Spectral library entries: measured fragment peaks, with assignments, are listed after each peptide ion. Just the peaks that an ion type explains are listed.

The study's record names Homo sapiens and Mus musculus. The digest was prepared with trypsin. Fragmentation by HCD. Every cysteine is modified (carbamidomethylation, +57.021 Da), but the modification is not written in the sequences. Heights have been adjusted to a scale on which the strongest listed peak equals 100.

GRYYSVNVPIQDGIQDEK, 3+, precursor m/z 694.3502
    [129.102, 22] = y1-18
    [130.086, 15] = y1-17
    [136.075, 100] = imm Y
    [147.113, 25] = y1
    [571.790, 14] = y10^2+
    [627.292, 5] = b5
    [689.349, 8] = y6
    [726.357, 7] = b6
    [804.371, 14] = y7
    [840.398, 46] = b7
    [911.473, 28] = a8
    [914.429, 5] = y8-18
    [915.406, 13] = y8-17
    [932.427, 13] = y8
    [939.466, 23] = b8
    [1045.518, 8] = y9
    [1142.572, 34] = y10
Match probability: 99%

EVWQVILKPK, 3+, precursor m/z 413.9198
    [129.102, 46] = y1-18
    [147.113, 19] = y1
    [159.092, 100] = imm W
    [185.165, 19] = int VI-28
    [200.139, 36] = int QV-28
    [201.123, 50] = a2
    [211.109, 9] = b2-18
    [213.160, 14] = int VI
    [226.156, 13] = y2-18
    [228.135, 13] = int QV
    [229.118, 13] = b2
    [242.186, 12] = int LK
    [244.164, 43] = y2
    [299.720, 9] = y5^2+
    [315.145, 22] = int WQ
    [372.260, 15] = y3
    [397.189, 18] = b3-18
    [404.771, 26] = y7-17^2+
    [485.345, 19] = y4
    [598.426, 28] = y5
    [697.496, 28] = y6
    [808.535, 9] = y7-17
Match probability: 99%

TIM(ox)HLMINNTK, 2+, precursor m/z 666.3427
    [110.071, 44] = imm H
    [129.102, 57] = y1-18
    [130.086, 25] = y1-17
    [147.113, 50] = y1
    [187.144, 100] = a2
    [215.139, 36] = b2
    [248.161, 18] = y2
    [285.100, 13] = int M(ox)H
    [298.175, 7] = b3-64
    [334.184, 12] = a3
    [362.168, 7] = b3
    [362.204, 8] = y3
    [435.234, 8] = b4-64
    [459.214, 7] = y4-17
    [476.245, 23] = y4
    [485.758, 35] = y8^2+
    [499.229, 17] = b4
    [527.277, 50] = y9-64^2+
    [550.267, 11] = y9-18^2+
    [559.278, 70] = y9^2+
    [589.332, 27] = y5
    [612.319, 29] = b5
    [634.344, 91] = prec-64^2+
    [657.334, 18] = prec-18^2+
    [657.826, 11] = prec-17^2+
    [679.361, 7] = b6-64
    [720.370, 72] = y6
    [743.360, 20] = b6
    [816.417, 7] = y7-17
    [833.459, 78] = y7
    [856.435, 17] = b7
    [953.482, 9] = y8-17
    [970.510, 81] = y8
    [1053.554, 35] = y9-64
    [1117.548, 20] = y9
Match probability: 99%

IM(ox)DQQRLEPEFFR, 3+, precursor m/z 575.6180
    [120.081, 16] = imm F
    [175.119, 17] = y1
    [197.129, 13] = b2-64
    [261.126, 7] = b2
    [263.070, 3] = int M(ox)D
    [305.163, 6] = y2-17
    [348.180, 11] = y5^2+
    [394.688, 6] = b6^2+
    [469.256, 14] = y3
    [547.294, 6] = y8^2+
    [554.286, 22] = prec-64^3+
    [569.949, 5] = prec-17^3+
    [598.301, 5] = y4
    [611.320, 13] = y9^2+
    [666.338, 4] = y10-18^2+
    [666.833, 9] = y10-17^2+
    [675.352, 41] = y10^2+
    [678.327, 4] = y5-17
    [695.350, 49] = y5
    [723.864, 3] = y11-18^2+
    [724.358, 10] = y11-17^2+
    [732.865, 100] = y11^2+
    [774.383, 80] = y12-64^2+
    [788.380, 10] = b6
    [797.382, 4] = y12-18^2+
    [797.877, 7] = y12-17^2+
    [806.382, 69] = y12^2+
    [824.400, 7] = y6
    [937.477, 7] = y7
    [1030.499, 4] = b8
Match probability: 99%

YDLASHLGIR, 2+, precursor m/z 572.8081
    [110.071, 16] = imm H
    [136.076, 100] = imm Y
    [175.119, 27] = y1
    [251.102, 17] = a2
    [279.097, 45] = b2
    [298.187, 11] = y5^2+
    [341.704, 13] = y6^2+
    [345.224, 18] = y3
    [377.223, 13] = y7^2+
    [392.181, 14] = b3
    [433.764, 23] = y8^2+
    [458.305, 18] = y4
    [491.277, 16] = y9^2+
    [595.371, 23] = y5
    [682.400, 59] = y6
    [753.437, 69] = y7
    [866.522, 34] = y8
    [981.545, 25] = y9
Match probability: 99%